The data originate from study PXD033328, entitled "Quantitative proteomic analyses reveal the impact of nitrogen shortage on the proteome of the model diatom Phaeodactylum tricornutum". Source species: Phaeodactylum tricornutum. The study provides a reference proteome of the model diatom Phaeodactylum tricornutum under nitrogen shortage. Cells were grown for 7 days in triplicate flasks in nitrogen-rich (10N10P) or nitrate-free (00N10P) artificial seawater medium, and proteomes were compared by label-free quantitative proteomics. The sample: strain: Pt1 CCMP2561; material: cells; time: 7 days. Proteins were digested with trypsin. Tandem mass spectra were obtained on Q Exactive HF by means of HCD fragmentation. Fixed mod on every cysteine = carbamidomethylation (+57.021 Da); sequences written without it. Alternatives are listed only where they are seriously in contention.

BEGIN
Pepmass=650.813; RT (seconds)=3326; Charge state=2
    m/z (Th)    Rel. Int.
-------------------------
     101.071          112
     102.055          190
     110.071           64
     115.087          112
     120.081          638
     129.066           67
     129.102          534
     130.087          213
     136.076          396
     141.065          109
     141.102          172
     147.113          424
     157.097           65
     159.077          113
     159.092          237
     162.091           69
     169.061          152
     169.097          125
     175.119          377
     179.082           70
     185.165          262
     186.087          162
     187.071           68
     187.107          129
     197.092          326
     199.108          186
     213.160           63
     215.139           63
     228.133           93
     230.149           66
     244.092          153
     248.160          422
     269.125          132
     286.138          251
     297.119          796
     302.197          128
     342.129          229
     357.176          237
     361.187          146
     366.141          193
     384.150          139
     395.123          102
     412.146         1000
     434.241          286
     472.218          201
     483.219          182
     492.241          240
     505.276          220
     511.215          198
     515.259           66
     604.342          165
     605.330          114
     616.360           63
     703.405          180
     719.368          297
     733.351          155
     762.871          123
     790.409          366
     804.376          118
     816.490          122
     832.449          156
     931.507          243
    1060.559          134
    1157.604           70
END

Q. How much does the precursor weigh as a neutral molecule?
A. It is 1299.611 Da, since (m/z − 1.00728) × 2 gives that value.

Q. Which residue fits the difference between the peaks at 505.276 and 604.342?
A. The step is 99.066; valine (V) has residue mass 99.068 and matches it.

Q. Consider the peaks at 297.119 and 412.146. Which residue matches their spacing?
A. The interval measures 115.027 and matches aspartate (D), residue mass 115.027.

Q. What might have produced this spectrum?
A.
1) [Gln->pyro-Glu]-QGQDVADVAWTK, 99%

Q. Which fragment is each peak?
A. b4 = 412.146 | b3 = 297.119 | y1-H2O = 129.102 | y1 = 147.113 | y2 = 248.160 | y7 = 790.409 | y6 = 719.368 | y3 = 434.241 | internal DVA = 286.138 | internal ADVA = 357.176 | Imm-W = 159.092 | y4 = 505.276 | y1-NH3 = 130.087 | internal DVAW = 472.218 | b5 = 511.215 | a5 = 483.219 | y5 = 604.342 | b2 = 169.061 | a4 = 384.150 | a3 = 269.125 | Imm-Q = 101.071 | a2 = 141.065 | b4-NH3 = 395.123 | y2-H2O = 230.149